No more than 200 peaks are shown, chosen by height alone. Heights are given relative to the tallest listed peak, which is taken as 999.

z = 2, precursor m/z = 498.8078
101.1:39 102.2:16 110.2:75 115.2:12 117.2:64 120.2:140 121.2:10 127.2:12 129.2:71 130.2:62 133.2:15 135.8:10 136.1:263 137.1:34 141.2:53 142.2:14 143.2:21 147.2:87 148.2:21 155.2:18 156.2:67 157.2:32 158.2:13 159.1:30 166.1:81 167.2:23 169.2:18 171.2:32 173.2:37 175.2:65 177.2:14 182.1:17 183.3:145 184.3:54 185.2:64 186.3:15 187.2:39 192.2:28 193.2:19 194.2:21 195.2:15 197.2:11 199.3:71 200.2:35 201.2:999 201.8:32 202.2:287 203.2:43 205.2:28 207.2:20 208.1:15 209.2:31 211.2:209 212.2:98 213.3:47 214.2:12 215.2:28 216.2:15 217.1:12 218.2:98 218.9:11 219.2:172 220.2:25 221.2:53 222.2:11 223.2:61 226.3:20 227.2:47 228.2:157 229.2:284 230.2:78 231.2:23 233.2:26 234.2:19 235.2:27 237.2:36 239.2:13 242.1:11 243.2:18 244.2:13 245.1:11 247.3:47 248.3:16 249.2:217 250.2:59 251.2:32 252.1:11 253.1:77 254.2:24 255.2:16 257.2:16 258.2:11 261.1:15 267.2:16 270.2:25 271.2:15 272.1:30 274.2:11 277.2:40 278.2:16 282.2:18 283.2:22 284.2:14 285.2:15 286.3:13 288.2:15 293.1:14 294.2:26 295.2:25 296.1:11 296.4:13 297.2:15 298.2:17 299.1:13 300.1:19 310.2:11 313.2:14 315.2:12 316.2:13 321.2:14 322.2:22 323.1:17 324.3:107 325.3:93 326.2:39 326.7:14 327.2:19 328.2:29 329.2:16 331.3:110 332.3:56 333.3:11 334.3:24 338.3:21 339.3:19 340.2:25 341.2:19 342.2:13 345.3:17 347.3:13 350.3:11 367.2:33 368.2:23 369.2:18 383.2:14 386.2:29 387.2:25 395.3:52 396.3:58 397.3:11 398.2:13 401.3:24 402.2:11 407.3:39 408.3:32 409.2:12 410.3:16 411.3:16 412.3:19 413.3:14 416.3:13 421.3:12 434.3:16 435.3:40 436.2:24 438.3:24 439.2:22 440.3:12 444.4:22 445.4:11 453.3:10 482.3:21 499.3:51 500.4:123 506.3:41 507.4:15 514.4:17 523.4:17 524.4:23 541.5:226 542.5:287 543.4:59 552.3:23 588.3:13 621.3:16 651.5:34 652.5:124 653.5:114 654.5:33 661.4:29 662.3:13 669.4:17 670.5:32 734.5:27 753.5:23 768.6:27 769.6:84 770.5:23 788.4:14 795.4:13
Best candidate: DIVQPIIAK [0.99]
Calculated mass: 995.6015 Da
Cleavages seen: 7 of 8
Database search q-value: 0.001
Species: Apis mellifera
Termini: one end was not made by the enzyme
Explained peaks: 147.2 y(1); 218.2 y(2); 331.3 y(3); 444.4 y(4); 541.5 y(5); 768.6 y(7); 229.2 b(2); 328.2 b(3); 524.4 y(5)-NH3; 652.5 y(6)-NH3; 211.2 b(2)-H2O; 438.3 b(4)-H2O; 201.2 a(2)

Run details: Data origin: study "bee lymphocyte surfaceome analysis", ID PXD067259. The analysed material came from Apis mellifera. Sample conditions: material: hemocytes; extract: cell-surface tryptic shaving peptides. Protein cleavage by trypsin. Instrument: Orbitrap Exploris 240, HCD. Fragment tolerance: 0.5 m/z.